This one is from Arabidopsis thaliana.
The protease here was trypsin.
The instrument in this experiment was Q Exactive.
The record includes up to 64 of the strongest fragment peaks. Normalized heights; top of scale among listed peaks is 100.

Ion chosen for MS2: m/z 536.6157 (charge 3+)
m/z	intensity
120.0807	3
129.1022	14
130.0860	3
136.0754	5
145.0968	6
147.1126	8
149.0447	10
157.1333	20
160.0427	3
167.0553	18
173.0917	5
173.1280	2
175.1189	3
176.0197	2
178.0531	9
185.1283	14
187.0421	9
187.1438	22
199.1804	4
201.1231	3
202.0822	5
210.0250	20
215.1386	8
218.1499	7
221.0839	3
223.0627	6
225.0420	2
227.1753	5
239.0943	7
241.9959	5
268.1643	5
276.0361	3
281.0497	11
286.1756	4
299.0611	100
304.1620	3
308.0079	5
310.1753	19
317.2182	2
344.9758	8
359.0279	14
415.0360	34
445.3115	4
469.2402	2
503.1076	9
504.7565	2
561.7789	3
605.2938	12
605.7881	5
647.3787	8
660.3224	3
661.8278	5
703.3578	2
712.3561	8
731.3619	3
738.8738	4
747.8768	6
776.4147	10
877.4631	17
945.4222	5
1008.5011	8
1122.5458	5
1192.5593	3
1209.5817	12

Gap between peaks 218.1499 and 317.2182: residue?
Subtraction gives 99.0683, which matches the residue mass of valine (V) (99.0684).

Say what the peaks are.
147.1126: y1 +K | 218.1499: y2 +A | 317.2182: y3 +V | 445.3115: y4 +K | 647.3787: y6 +SD | 776.4147: y7 +E | 877.4631: y8 +T | 1008.5011: y9 +M | 504.7565: y9 2+ | 1122.5458: y10 +N | 561.7789: y10 2+ | 1209.5817: y11 +S | 605.2938: y11 2+ | 661.8278: y12 2+ +L | 712.3561: y13 2+ +T | 747.8768: y14 2+ +A | 185.1283: b2 +IA | 286.1756: b3 +T | 129.1022: y1-H2O | 130.0860: y1-NH3 | 201.1231: y2-NH3 | 1192.5593: y11-NH3 | 703.3578: y13-H2O 2+ | 738.8738: y14-H2O 2+ | 268.1643: b3-H2O | 157.1333: a2

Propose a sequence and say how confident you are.
1. IATLSNMTESDKVAK, probability 0.99

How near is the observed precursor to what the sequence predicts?
Error +1.0 ppm vs. calculated m/z 536.6152.

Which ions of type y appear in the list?
y1, y2, y3, y4, y6, y7, y8, y9, y10, y11, y12, y13 and y14.